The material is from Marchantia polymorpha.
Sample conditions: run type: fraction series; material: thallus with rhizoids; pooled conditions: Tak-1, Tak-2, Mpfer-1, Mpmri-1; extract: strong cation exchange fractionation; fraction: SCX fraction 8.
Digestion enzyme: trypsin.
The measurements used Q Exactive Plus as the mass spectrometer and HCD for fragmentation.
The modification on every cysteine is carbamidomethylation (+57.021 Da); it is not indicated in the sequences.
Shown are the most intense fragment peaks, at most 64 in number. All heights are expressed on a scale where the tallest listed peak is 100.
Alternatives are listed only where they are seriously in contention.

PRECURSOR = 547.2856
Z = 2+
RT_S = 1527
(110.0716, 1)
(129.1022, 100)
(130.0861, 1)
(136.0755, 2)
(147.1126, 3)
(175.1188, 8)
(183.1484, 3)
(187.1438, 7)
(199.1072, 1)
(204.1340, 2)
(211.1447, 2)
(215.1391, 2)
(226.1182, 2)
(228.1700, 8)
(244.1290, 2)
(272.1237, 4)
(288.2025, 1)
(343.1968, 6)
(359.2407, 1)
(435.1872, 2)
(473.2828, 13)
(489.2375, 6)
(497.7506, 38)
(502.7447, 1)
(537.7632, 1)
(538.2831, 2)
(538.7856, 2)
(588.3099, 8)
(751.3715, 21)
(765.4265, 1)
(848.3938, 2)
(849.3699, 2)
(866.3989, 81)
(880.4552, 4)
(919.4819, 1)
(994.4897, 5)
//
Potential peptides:
* VKDYDNALR	99%
Modified residues: none
Molecular formula: C47H76N14O16
Calculated monoisotopic mass: 1092.5564 Da
Error: +0.3 ppm
Matched intensity: 61%
Bonds covered: 8 of 8
Observed mass: 1092.557 Da
Assigned peaks: 175.1188 y1, 288.2025 y2, 359.2407 y3, 473.2828 y4, 588.3099 y5, 751.3715 y6, 866.3989 y7, 994.4897 y8, 497.7506 y8++, 228.1700 b2, 343.1968 b3, 848.3938 y7-H2O, 849.3699 y7-NH3, 211.1447 b2-NH3, 489.2375 b4-NH3, 538.2831 precursor-H2O++, 244.1290 int(KD), 136.0755 immonium Y, 538.7856 precursor-H2O++ iso1